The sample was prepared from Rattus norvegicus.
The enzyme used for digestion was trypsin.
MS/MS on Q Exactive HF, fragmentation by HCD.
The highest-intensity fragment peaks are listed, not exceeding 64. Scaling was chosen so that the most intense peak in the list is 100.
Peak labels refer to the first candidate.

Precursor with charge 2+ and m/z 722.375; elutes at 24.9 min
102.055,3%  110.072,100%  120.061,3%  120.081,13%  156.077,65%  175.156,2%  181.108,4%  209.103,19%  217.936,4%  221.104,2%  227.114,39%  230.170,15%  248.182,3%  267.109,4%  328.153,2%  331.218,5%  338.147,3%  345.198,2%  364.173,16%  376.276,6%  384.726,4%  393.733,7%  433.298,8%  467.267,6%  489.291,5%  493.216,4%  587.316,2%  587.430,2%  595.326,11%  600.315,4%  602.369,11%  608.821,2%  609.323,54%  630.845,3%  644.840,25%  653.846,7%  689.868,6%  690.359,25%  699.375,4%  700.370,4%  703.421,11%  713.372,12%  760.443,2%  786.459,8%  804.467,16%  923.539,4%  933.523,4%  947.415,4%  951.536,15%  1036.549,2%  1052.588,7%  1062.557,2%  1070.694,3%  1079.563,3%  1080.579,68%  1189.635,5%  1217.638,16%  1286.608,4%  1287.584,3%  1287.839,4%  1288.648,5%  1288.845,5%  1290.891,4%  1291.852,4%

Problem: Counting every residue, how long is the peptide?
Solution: Peptide length = 11 residues.

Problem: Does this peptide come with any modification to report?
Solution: Yes, as follows: a TMT 6/10/11-plex tag on the N-terminus.

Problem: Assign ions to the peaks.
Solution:
156.08 y1
227.11 y2
364.17 y3
493.22 y4
331.22 b1
489.29 b3
602.37 b4
703.42 b5
804.47 b6
951.54 b7
1080.58 b8
1217.64 b9
609.32 b9^2+
644.84 b10^2+
209.10 y2-H2O
786.46 b6-H2O
933.52 b7-H2O
600.32 b9-H2O^2+
923.54 a7
1052.59 a8
713.37 precursor-H2O^2+
267.11 internal EH
338.15 internal EHA
102.06 immonium E
110.07 immonium H
120.08 immonium F
230.17 whole tag

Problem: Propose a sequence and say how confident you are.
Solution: {"[TMT6plex]-TGTITTFEHAH": "99%"}

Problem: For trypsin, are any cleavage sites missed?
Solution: No, none.